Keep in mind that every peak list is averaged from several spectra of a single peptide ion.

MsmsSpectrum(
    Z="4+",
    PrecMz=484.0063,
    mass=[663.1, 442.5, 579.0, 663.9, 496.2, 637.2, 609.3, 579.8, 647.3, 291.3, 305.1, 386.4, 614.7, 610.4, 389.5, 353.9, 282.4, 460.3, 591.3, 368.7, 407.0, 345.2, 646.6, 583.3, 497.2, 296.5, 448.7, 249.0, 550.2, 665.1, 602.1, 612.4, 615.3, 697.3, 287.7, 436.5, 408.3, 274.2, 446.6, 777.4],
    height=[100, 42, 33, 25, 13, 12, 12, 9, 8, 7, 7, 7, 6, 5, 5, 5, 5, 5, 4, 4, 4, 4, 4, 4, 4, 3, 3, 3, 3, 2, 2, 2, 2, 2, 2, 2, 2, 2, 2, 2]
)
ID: EHTQLPAPLLHSTVMMK, 0.90
Matched intensity: 56%
Protein match: Intermembrane phospholipid transport system ATP-binding protein MlaF (mlaF, P63386)
Matched peaks: y12++ or b12++ 663.1; y12+++ or b12+++ 442.5; y10++ 579.0; b4 496.2; y5 or b5 609.3; b4 M+1 497.2; b7 777.4

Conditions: This one is from Escherichia coli. Frag. method: CID. The fragment scans are low resolution (about ±0.5 m/z).